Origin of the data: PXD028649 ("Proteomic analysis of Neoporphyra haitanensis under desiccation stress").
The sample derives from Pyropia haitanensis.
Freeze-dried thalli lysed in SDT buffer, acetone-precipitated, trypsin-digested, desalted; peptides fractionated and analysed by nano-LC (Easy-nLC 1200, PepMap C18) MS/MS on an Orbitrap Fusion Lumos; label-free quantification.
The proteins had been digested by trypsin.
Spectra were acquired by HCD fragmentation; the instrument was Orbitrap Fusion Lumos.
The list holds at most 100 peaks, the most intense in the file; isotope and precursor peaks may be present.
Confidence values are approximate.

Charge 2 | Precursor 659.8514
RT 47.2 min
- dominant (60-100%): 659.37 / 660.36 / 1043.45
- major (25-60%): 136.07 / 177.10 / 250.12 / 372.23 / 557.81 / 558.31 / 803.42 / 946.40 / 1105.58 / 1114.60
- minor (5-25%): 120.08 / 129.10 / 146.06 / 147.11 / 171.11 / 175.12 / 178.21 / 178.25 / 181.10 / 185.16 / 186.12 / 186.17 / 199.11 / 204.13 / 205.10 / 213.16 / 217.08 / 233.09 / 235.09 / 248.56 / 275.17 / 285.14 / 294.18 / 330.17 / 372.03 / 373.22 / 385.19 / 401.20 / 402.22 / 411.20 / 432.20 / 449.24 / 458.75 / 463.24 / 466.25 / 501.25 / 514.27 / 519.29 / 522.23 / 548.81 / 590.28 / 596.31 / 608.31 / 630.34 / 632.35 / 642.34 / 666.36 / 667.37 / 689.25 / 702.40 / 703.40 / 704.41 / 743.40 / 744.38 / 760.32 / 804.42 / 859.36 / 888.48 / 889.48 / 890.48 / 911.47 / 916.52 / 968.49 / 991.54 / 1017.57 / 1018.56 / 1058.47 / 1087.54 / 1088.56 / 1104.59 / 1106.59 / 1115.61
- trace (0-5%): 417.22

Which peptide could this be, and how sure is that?
GFPTIHFFPAGK (near certain)

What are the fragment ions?
- y1, 147.11
- y2, 204.13
- y3, 275.17
- y4, 372.23
- y5, 519.29
- y6, 666.36
- y7, 803.42
- y7++, 402.22
- y8, 916.52
- y8++, 458.75
- y9, 1017.57
- y10, 1114.60
- y10++, 557.81
- b2, 205.10
- y1-H2O, 129.10
- y2-H2O, 186.12
- y10-H2O++, 548.81
- b4-H2O, 385.19
- a2, 177.10
- internal-HFF, 432.20
- internal-FFPA, 463.24
- imm. F, 120.08
- y4 isotope, 373.22
- y10++ isotope, 558.31
- y6 isotope, 667.37
- y7 isotope, 804.42
- y9 isotope, 1018.56
- y10 isotope, 1115.61